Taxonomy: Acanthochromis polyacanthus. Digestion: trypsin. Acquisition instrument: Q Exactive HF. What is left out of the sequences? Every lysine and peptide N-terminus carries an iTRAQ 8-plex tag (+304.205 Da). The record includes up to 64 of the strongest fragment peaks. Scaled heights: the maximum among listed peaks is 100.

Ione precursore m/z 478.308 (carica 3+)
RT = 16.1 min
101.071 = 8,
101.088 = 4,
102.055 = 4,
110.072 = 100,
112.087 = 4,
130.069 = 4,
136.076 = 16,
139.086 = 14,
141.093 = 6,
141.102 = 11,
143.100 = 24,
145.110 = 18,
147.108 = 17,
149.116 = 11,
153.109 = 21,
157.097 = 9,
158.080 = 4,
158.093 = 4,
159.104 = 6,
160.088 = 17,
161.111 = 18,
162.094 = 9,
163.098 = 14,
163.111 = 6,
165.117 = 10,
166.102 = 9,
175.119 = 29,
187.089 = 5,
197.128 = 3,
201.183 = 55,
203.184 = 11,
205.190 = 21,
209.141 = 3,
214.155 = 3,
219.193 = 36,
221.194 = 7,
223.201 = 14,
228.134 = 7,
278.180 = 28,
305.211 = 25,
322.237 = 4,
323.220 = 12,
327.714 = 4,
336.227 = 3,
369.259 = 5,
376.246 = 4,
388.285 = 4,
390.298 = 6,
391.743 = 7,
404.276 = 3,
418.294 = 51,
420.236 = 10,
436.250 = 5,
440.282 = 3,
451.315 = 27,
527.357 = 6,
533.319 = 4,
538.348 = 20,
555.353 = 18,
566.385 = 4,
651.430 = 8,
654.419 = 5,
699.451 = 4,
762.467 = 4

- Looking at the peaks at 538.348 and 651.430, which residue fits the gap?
  The separation is 113.082, consistent with leucine or isoleucine (L/I) at residue mass 113.084.

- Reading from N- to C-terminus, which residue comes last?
  Lysine (K).

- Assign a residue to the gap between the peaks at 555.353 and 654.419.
  The observed gap, 99.066, agrees with the residue mass of valine (V), 99.068.

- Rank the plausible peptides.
  IHVQISK
Est. probability: 0.99

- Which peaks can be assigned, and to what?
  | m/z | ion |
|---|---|
| 101.071 | imm(Q) |
| 110.072 | imm(H) |
| 278.180 | b2²⁺ |
| 305.211 | whole tag |
| 327.714 | b3²⁺ |
| 390.298 | a1 |
| 391.743 | b4²⁺ |
| 418.294 | b1 |
| 451.315 | y1 |
| 527.357 | a2 |
| 538.348 | y2 |
| 555.353 | b2 |
| 651.430 | y3 |
| 654.419 | b3 |
| 762.467 | y4-NH3 |